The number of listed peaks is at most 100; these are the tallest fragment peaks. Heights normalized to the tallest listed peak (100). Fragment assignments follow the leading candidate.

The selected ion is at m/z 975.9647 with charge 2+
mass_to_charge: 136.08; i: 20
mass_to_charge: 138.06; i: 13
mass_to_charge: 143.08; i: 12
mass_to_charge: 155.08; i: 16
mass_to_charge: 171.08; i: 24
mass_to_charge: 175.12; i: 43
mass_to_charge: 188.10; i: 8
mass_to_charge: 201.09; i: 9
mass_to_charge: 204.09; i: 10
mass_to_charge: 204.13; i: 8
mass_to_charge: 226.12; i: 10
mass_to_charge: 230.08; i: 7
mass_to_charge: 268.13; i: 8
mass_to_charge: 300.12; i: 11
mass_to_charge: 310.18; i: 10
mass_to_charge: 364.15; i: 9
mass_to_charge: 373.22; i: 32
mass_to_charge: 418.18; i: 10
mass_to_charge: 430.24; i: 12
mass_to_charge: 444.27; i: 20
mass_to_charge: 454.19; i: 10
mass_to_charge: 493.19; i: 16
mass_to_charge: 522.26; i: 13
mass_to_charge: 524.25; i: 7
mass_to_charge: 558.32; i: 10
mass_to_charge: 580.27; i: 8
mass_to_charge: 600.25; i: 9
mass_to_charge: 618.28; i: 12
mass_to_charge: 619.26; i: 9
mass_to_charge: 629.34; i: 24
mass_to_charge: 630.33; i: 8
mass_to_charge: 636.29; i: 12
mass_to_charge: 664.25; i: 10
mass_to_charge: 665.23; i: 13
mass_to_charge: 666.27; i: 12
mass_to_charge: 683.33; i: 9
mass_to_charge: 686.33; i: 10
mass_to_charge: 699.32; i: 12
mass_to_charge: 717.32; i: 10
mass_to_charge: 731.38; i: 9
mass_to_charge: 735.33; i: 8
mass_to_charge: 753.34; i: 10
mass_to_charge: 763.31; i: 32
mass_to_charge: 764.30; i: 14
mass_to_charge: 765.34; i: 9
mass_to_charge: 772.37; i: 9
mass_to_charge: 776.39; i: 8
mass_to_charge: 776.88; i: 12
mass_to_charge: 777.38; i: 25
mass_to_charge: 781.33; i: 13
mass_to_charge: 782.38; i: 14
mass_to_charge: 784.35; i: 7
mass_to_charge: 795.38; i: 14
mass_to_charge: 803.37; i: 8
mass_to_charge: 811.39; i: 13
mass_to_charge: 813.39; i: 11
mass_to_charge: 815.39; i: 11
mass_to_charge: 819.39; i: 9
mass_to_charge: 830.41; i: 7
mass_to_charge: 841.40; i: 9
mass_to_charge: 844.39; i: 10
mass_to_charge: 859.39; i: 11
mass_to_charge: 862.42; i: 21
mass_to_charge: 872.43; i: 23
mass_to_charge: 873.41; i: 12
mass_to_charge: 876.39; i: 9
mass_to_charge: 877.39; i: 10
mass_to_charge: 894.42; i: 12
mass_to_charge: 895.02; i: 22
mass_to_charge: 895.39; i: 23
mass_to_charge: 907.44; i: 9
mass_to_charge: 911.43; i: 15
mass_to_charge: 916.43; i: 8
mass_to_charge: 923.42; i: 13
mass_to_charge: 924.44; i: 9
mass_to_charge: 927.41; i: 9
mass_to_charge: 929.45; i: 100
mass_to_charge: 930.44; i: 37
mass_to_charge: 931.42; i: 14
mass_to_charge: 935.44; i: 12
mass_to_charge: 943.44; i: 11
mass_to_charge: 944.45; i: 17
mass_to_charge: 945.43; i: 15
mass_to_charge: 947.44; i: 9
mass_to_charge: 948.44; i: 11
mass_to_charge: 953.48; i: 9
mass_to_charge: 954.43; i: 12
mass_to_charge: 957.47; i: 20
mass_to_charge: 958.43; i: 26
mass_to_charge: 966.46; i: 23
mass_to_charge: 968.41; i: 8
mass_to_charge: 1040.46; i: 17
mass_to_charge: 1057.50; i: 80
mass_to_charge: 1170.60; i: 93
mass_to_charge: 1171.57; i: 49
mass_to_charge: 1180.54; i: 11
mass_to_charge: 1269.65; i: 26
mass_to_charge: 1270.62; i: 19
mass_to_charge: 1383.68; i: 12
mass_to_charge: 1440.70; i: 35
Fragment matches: 175.12 [y1], 373.22 [y3], 444.27 [y4], 629.34 [y6], 815.39 [y7], 872.43 [y8], 929.45 [y9], 1057.50 [y10], 1170.60 [y11], 1269.65 [y12], 1383.68 [y13], 1440.70 [y14], 911.43 [y17^2], 201.09 [b2], 364.15 [b3], 781.33 [b7], 894.42 [b8], 1040.46 [y10-NH3], 664.25 [b6-H2O], 665.23 [b6-NH3], 717.32 [b7-CH4SO], 763.31 [b7-H2O], 764.30 [b7-NH3], 830.41 [b8-CH4SO], 876.39 [b8-H2O], 877.39 [b8-NH3], 418.18 [int. M[Oxidation]GNV], 136.08 [immonium Y]
Sequence: EAYM[Oxidation]GNVLQGGE[Carbamidomethyl]GQAPTR, likely
Measured neutral mass: 1949.915 Da

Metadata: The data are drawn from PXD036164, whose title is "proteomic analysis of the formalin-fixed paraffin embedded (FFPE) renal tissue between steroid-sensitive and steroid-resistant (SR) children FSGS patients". Organism(s): Homo sapiens. Proteolytic enzyme: trypsin. How were the spectra acquired? On Q Exactive HF, using HCD.